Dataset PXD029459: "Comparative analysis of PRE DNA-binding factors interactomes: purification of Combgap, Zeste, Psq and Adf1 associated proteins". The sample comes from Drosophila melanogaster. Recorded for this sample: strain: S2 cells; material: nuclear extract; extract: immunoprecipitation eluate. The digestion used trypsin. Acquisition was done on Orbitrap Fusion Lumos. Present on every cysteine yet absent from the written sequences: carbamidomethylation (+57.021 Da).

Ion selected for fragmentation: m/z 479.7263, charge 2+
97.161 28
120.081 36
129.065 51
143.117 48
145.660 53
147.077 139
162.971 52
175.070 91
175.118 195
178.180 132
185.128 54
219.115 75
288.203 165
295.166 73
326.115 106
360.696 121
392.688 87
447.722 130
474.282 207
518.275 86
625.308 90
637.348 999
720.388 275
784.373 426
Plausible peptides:
1. SSM[Oxidation]YWLR (99%)
Mods: oxidation on M3 | Formula: C43H63N11O12S | Calculated monoisotopic mass: 957.4378 Da | Precursor mass error: +0.2 ppm | Intensity explained: 66% | Cleavages seen: 5 of 6 | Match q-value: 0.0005 | Protein: Mitochondrial-processing peptidase subunit beta (UQCR-C1, Q9VFF0) | Position in protein: 463-469 | Order taken from the database: none
Fragment ions:
ion	m/z
y1	175.118
y2	288.203
y3	474.282
y4	637.348
y5	784.373
y5++	392.688
b2	175.070
a2	147.077
parent-CH4SO++	447.722